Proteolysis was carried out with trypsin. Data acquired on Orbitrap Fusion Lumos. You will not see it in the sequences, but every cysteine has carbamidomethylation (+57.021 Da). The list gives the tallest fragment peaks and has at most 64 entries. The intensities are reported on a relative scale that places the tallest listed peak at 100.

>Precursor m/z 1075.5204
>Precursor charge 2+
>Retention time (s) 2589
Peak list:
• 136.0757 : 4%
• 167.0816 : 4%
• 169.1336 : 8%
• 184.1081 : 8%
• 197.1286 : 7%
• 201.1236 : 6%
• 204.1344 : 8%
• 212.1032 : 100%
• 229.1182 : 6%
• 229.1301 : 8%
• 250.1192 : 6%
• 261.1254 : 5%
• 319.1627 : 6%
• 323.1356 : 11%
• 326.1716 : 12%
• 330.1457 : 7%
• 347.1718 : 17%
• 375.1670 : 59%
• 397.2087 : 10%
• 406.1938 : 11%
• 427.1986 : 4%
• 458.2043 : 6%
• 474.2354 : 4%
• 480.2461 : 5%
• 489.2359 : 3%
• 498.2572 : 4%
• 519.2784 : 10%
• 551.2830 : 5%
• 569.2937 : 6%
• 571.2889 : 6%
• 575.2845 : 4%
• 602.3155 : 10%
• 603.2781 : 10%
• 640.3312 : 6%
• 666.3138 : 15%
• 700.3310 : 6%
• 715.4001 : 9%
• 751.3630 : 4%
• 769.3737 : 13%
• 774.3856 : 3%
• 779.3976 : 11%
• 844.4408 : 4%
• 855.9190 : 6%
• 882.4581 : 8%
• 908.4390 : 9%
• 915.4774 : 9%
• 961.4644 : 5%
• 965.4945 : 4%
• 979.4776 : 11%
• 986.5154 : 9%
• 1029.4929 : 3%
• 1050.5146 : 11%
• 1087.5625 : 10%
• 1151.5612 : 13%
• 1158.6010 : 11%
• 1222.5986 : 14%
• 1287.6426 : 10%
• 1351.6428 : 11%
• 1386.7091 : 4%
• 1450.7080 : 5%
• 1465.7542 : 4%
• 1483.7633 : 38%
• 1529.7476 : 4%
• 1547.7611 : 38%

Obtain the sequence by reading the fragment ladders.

The precursor ion at m/z 1075.5204 carries charge 2+, so its neutral mass is 2149.026 Da.

y series | from C-terminus | start H2O + H+ (19.018):
y2 204.1344: +185.1166 = tentatively G + K, order unknown
y3 319.1627: +115.0283 = D
y4 406.1938: +87.0311 = S
y5 519.2784: +113.0846 = L/I
y6 666.3138: +147.0354 = M(+15.99)
y7 779.3976: +113.0838 = L/I
y8 908.4390: +129.0414 = E
y9 979.4776: +71.0386 = A
y10 1050.5146: +71.0370 = A
y11 1151.5612: +101.0466 = T
y12 1222.5986: +71.0374 = A
y13 1351.6428: +129.0442 = E
y14 1450.7080: +99.0652 = V
y15 1547.7611: +97.0531 = P
Last y ion to MH+: 602.27 = a gap (residues unknown)

b ladder, read from the N-terminal end, beginning with a proton (1.007):
b2 229.1182: +228.1109 = tentatively D + L/I, or E + V, or M + P, order unknown
b3 326.1716: +97.0534 = P
b5 603.2781: +277.1065 = tentatively N + Y, order unknown
b6 700.3310: +97.0529 = P

Sequence with mass gaps: <228.1109>P<277.1065>PVEATAAELM(+15.99)LSD<185.1166>. Any L could be I.

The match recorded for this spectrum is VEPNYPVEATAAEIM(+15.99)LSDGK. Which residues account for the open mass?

228.1109: VE, 228.111 by calculation
277.1065: NY, 277.106 by calculation
185.1166: GK, 185.116 by calculation
The whole peptide comes to 2149.025 Da, against 2149.026 measured.

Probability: 99%
Fragment matches: 136.08 -> imm. Y, 201.12 -> a2, 204.13 -> y2, 229.12 -> b2, 319.16 -> y3, 326.17 -> b3, 375.17 -> PNY internal, 397.21 -> PVEA internal, 406.19 -> y4, 474.24 -> NYPV internal, 489.24 -> YPVE internal, 498.26 -> PVEAT internal, 519.28 -> y5, 569.29 -> PVEATA internal, 571.29 -> PNYPV internal, 575.28 -> a5, 602.32 -> y6-CH4SO, 603.28 -> b5, 666.31 -> y6, 700.33 -> b6, 715.40 -> y7-CH4SO, 774.39 -> y15++, 779.40 -> y7, 844.44 -> y8-CH4SO, 855.92 -> y16++, 908.44 -> y8, 915.48 -> y9-CH4SO, 961.46 -> y18++, 979.48 -> y9, 986.52 -> y10-CH4SO, 1050.51 -> y10, 1087.56 -> y11-CH4SO, 1151.56 -> y11, 1158.60 -> y12-CH4SO, 1222.60 -> y12, 1287.64 -> y13-CH4SO, 1351.64 -> y13, 1386.71 -> y14-CH4SO, 1450.71 -> y14, 1483.76 -> y15-CH4SO, 1529.75 -> y15-H2O, 1547.76 -> y15